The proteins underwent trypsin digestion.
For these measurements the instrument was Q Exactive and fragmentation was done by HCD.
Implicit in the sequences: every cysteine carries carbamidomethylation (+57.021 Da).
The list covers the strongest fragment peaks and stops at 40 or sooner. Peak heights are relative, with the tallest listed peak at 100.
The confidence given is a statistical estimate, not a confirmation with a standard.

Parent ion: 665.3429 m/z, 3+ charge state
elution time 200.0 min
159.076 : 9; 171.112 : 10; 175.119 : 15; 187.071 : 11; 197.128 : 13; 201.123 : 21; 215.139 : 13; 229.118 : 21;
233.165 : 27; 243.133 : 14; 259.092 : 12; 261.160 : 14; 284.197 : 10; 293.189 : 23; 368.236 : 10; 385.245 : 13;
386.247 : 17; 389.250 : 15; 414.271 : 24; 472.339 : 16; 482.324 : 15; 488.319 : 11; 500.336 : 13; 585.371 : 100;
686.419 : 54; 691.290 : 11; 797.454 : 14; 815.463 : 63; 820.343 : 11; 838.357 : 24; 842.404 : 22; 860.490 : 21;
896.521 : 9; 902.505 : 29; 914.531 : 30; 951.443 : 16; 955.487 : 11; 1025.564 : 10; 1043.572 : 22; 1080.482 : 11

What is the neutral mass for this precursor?
Applying (m/z − 1.00728) × 3 yields 1993.007 Da.

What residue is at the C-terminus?
R (arginine).

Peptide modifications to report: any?
No, none to report.

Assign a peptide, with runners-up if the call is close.
1. FLEDEGFIEVETPVLTR (almost certain, 99%)

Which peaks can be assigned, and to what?
175.12  y1
389.25  y3
488.32  y4
585.37  y5
293.19  y5++
686.42  y6
815.46  y7
914.53  y8
1043.57  y9
261.16  b2
691.29  b6
838.36  b7
951.44  b8
1080.48  b9
797.45  y7-H2O
896.52  y8-H2O
1025.56  y9-H2O
820.34  b7-H2O
233.17  a2
159.08  internal EG-CO
187.07  internal EG
197.13  internal PV
201.12  internal EV-CO
215.14  internal LT
229.12  internal EV
243.13  internal LE